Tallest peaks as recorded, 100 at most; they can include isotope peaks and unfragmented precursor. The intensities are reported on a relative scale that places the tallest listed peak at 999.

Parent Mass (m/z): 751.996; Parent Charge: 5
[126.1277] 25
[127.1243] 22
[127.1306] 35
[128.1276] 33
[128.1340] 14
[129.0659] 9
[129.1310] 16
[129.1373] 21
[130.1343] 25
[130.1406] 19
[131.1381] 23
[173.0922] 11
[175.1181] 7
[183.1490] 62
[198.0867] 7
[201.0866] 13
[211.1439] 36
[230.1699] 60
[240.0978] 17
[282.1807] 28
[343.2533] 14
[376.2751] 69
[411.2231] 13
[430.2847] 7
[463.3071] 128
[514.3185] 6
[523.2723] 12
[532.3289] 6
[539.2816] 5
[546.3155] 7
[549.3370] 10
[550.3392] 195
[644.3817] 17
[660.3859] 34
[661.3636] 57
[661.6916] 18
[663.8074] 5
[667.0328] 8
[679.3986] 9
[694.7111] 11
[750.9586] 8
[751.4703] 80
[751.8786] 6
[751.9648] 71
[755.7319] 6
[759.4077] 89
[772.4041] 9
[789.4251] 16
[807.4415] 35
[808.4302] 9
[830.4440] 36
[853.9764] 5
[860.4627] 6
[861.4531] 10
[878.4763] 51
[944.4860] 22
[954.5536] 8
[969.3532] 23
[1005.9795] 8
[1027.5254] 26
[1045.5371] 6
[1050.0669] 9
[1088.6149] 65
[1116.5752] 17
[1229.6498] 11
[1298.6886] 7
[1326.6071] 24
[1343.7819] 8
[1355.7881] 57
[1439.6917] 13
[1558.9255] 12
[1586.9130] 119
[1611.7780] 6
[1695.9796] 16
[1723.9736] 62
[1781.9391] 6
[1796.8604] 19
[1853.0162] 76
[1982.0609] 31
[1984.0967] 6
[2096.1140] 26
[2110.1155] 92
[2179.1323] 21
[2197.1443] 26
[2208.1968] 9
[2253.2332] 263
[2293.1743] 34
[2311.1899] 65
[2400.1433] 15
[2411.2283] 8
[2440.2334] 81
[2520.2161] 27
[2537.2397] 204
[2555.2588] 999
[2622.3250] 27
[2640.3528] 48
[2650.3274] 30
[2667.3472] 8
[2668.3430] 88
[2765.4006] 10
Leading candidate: [TMT6plex]-LSDVDANTAIK[TMT6plex]HEEQSNEDIPIAEQSSK[TMT6plex] - high, 99%
Monoisotopic mass: 3754.9470 Da
Explained intensity: 79%
Bond coverage: 25 of 27
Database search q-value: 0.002
Protein match: TP53-binding protein 1 (TP53BP1, Q12888)
Protein positions: 207-234
Species: Homo sapiens
Observed mass: 3754.944 Da
Stretches of unproven order: D3-V4, E24-Q25
Explained peaks: 376.2751 = y1; 463.3071 = y2; 550.3392 = y3; 807.4415 = y5; 878.4763 = y6; 1088.6149 = y8; 343.2533 = b1; 430.2847 = b2; 644.3817 = b4; 759.4077 = b5; 830.4440 = b6; 944.4860 = b7; 1045.5371 = b8; 1116.5752 = b9; 1229.6498 = b10; 1586.9130 = b11; 1723.9736 = b12; 1853.0162 = b13; 1982.0609 = b14; 661.3636 = b14+++; 2110.1155 = b15; 2197.1443 = b16; 2311.1899 = b17; 2440.2334 = b18; 2555.2588 = b19; 2668.3430 = b20; 2765.4006 = b21; 532.3289 = y3-H2O; 660.3859 = y4-H2O; 789.4251 = y5-H2O; 860.4627 = y6-H2O; 861.4531 = y6-NH3; 1027.5254 = b8-H2O; 853.9764 = b12-NH3++; 2179.1323 = b16-H2O; 2293.1743 = b17-H2O; 2537.2397 = b19-H2O; 2650.3274 = b20-H2O; 1558.9255 = a11; 1695.9796 = a12; 2640.3528 = a20; 173.0922 = TA internal; 183.1490 = IP-CO internal; 201.0866 = AE internal; 211.1439 = IP internal; 282.1807 = PIA internal; 411.2231 = PIAE internal; 539.2816 = PIAEQ internal; 230.1699 = tag ion; 126.1277 = reporter ion; 127.1243 = reporter ion; 127.1306 = reporter ion; 128.1276 = reporter ion; 128.1340 = reporter ion; 129.1310 = reporter ion; 129.1373 = reporter ion; 130.1343 = reporter ion; 130.1406 = reporter ion; 131.1381 = reporter ion

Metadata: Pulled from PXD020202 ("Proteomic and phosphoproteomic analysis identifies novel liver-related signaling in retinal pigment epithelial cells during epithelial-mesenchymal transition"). This one is from Homo sapiens. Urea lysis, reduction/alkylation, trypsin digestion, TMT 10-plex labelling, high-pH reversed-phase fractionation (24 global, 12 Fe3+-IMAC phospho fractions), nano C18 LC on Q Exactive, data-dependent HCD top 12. Digestion: trypsin. Spectra were acquired on Q Exactive. Multiply charged fragments may be listed at their singly charged m/z, since the data were charge-deconvoluted.